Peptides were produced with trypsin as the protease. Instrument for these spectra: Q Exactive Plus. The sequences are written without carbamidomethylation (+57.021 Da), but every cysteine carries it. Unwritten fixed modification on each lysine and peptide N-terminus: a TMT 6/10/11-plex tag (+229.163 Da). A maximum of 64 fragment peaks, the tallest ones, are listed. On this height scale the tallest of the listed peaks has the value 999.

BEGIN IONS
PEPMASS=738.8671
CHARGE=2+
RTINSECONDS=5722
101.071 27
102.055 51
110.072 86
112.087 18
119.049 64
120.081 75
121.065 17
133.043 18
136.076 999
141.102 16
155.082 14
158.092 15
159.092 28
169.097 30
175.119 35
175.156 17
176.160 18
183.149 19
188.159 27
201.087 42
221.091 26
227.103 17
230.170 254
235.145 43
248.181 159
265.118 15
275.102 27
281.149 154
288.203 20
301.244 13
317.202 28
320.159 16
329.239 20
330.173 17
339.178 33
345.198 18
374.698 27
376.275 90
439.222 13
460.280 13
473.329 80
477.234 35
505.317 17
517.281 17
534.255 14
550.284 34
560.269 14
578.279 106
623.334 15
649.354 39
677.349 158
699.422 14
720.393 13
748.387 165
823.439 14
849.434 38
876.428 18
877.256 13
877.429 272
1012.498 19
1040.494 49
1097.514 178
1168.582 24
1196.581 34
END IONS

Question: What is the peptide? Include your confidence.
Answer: SCTVAEYGVYV (prob. 0.99)

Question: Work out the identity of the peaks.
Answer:
136.076 immonium Y
877.429 b6
230.170 whole tag
1097.514 b8
748.387 b5
677.349 b4
281.149 y2
578.279 b3
102.055 immonium E
1040.494 b7
201.087 AE internal
649.354 a4
849.434 a6
477.234 b2
1196.581 b9
550.284 a3
317.202 b1
221.091 YG internal
1168.582 a9
1012.498 a7
133.043 immonium C(cam)
320.159 YGV internal
560.269 b3-H2O
720.393 a5

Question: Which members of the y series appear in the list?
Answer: y2.

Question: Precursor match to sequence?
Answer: A theoretical m/z of 738.8657 puts the error at +1.8 ppm.

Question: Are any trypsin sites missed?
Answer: No, none.